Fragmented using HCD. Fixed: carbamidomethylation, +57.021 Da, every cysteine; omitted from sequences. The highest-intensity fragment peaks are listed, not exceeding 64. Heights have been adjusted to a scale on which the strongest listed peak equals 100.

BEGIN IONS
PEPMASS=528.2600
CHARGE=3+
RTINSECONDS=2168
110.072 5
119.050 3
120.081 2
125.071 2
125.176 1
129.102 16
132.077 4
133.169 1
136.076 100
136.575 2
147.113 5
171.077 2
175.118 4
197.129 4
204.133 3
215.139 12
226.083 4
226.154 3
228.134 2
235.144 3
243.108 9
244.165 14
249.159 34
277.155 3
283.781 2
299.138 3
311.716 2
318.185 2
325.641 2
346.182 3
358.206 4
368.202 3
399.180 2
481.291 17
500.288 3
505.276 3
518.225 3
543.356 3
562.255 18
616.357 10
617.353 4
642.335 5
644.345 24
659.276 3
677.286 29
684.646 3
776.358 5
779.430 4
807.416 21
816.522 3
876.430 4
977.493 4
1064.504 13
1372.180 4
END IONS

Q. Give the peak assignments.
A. 110.072 is H immonium | 120.081 is F immonium | 129.102 is y1-H2O+ | 136.076 is Y immonium | 147.113 is y1+ | 226.154 is y2-H2O+ | 228.134 is LN internal | 243.108 is NQ internal | 244.165 is y2+ | 249.159 is a2+ | 277.155 is b2+ | 358.206 is y3+ | 399.180 is HFN internal | 505.276 is y4+ | 642.335 is y5+ | 876.430 is y7+ | 977.493 is y8+ | 1064.504 is y9+

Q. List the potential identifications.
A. YLNQSTAYHFNPK 99%

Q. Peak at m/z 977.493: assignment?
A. Ion y8+ is the peak at m/z 977.493: the last 8 residues (TAYHFNPK), charge 1+.